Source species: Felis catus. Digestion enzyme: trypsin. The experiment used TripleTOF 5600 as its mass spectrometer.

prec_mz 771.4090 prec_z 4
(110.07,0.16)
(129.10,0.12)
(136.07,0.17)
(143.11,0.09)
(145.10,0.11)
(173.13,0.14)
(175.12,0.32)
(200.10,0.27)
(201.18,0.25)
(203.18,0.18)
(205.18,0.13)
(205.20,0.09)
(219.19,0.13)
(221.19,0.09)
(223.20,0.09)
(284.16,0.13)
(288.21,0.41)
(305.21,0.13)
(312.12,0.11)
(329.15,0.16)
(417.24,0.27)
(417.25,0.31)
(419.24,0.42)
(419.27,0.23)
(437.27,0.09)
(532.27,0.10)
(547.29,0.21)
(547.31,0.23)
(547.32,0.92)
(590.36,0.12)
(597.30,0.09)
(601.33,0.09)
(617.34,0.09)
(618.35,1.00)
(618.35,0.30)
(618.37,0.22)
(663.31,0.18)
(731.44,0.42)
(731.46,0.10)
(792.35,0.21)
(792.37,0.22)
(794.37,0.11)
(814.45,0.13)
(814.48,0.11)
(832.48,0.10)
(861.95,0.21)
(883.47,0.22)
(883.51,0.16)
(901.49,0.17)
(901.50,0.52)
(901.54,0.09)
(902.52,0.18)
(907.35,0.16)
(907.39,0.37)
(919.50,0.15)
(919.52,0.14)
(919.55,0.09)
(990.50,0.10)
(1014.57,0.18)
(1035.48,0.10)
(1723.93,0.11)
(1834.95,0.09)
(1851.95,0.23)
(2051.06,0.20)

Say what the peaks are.
ion	m/z
b6-H2O	901.50
b4	731.44
y2	288.21
y7	907.39
y1	175.12
y3	417.25
b3	618.35
y13	1851.95
b2	547.31
y12(2+)	861.95
y6	792.35
y15	2051.06
b7-H2O	1014.57
y5	663.31
internal AQE	329.15
b6	919.52
a3	590.36
b5-H2O	814.48
y4	532.27
b5	832.48
y14(2+)	990.50
b3-NH3	601.33

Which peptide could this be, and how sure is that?
(+304.21)-NQALTSLAQEAQALK(+304.21)DEMDELR
Est. probability: 0.99

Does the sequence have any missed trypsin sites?
Cleavage was missed after K15, for a total of 1.